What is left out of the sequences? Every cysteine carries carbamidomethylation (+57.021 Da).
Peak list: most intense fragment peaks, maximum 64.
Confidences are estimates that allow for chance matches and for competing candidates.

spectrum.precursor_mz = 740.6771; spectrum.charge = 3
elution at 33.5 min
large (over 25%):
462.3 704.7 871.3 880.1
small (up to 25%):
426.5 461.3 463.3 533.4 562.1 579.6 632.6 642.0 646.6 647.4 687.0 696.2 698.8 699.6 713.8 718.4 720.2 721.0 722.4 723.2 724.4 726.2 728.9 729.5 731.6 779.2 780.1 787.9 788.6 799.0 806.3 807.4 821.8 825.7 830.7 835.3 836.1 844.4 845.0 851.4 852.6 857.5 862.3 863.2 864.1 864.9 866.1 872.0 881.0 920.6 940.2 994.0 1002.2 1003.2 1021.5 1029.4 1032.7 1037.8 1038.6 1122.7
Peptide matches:
  NHDVISNASCTTNCLAPFAK, 0.99
Modifications: only the fixed ones
Calculated mass: 2219.0099 Da
Matched intensity: 48%
Bond coverage: 7 of 19
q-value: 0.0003
Protein's organism: Bacillus subtilis
Neutral mass: 2219.009 Da
Termini: one end was not made by the enzyme
Order not fixed by the main ion series: N1-A8, S9-C10, T12-C14, P17-A19
Peak identities:
y4 462.3
y4 isotope 463.3
y5 533.4
y6 646.6
b13-H2O++ 698.8
b8 851.4
b8 isotope 852.6
b16-H2O++ 871.3
b16++ 880.1
y9 1021.5
b19++ 1037.8
y10 1122.7

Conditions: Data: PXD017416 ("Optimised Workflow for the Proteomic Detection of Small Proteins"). This one is from Bacillus subtilis subsp. subtilis str. 168. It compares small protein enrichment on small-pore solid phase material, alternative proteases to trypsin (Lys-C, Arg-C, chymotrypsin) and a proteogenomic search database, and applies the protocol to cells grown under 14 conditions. Experimental condition: strain: 168 trp+; material: cells (intracellular proteins); extract: Arg-C digest; method: LTQ Orbitrap Elite, CID. The digest was prepared with trypsin. Fragmentation method: CID. Fragment tolerance: 0.5 m/z.